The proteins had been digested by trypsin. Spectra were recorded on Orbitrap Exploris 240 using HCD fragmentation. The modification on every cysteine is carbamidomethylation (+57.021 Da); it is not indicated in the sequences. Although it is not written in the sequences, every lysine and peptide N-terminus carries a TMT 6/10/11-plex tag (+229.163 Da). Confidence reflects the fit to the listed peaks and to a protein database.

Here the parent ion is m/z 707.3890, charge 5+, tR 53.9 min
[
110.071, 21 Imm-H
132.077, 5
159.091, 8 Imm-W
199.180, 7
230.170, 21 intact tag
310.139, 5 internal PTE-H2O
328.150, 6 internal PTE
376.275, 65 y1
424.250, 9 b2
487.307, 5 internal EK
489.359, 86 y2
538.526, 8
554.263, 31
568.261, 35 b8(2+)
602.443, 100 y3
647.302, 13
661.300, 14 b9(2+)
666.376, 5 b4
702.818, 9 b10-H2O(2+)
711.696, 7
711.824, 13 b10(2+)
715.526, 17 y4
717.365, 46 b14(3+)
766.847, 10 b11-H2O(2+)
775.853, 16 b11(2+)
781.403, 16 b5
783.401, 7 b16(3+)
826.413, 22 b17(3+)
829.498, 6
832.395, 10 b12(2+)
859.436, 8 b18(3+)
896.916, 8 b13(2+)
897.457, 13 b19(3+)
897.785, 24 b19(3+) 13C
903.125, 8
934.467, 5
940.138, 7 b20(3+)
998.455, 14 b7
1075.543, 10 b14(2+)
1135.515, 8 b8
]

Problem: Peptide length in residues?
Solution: A total of 24 residues.

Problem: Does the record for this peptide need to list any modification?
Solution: No.

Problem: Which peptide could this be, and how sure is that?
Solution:
#1 GHIEDCGHWTQIEKPTEVNQILIK: high